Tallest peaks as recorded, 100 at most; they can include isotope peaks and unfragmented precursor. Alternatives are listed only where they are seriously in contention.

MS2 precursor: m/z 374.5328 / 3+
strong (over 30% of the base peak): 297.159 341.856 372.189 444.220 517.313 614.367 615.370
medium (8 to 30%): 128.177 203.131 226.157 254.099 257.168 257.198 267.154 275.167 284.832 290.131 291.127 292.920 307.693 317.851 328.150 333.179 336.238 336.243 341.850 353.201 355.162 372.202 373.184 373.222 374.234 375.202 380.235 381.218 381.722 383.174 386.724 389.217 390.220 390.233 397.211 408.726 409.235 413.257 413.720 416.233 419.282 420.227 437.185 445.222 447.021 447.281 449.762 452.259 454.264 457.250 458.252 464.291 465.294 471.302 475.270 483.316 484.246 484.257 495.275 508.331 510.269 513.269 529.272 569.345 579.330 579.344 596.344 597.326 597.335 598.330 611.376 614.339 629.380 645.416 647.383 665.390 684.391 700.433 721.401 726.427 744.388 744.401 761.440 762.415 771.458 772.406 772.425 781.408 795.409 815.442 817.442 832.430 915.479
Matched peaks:
m/z 389.217: y3 +KQN
m/z 517.313: y4 +K
m/z 614.367: y5 +P
m/z 761.440: y6 +F
m/z 381.218: y6 2+
m/z 452.259: y8 2+ +AA
m/z 372.189: y3-NH3
m/z 597.335: y5-NH3
m/z 815.442: y7-NH3
m/z 297.159: b4-CH4SO
m/z 353.201: parent-CH4SO 3+
m/z 381.722: y6 2+ iso1
m/z 615.370: y5 iso1
Possible peptides: {"AM[Oxidation]AAFPKKQN": "99%"}
Modifications: oxidation on M2 | Error: +5.9 ppm | Cleavages seen: 5 of 9 | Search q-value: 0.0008 | Protein's organism: Mus musculus | Measured neutral mass: 1120.577 Da | Order taken from the database: A1-M2, K8-N10

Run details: The sample was obtained from Mus musculus. Recorded for this sample: material: liver; extract: endogenous peptide extract. Prep note: protease digestion skipped. The mass spectrometer was timsTOF HT.